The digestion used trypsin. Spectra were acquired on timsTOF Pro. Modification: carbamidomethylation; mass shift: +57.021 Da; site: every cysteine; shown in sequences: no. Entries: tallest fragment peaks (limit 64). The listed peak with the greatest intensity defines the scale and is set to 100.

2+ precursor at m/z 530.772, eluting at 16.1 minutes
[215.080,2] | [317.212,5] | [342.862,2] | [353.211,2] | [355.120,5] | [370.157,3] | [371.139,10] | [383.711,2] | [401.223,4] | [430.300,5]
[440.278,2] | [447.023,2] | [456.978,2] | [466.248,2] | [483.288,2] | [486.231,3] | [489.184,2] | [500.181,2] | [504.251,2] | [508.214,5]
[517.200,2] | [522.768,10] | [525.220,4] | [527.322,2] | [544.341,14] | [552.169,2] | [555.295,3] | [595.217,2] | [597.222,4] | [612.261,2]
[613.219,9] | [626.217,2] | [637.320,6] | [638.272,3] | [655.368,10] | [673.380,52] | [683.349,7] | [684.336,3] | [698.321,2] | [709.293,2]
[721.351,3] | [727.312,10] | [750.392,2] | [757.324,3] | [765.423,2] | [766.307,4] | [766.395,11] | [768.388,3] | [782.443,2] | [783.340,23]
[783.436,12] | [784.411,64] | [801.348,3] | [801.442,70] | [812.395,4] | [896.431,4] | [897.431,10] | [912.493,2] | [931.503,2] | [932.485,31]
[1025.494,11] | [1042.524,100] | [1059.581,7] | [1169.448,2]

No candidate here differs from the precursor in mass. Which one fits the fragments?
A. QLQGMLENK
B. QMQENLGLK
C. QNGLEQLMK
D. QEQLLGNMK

B fits best. Number of matched b and y ions: 1 for A, 9 for B, 1 for C and 1 for D.

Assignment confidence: very high
Peak assignments:
ion	m/z
y3	317.212
b3-18	370.157
b3-17	371.139
y7^2+	401.223
y4	430.300
b4-17	500.181
b4	517.200
y5-17	527.322
y5	544.341
y6-18	655.368
y6	673.380
b6-17	727.312
b7-18	783.340
y7-18	783.436
y7-17	784.411
b7	801.348
y7	801.442
b8-18	896.431
y8	932.485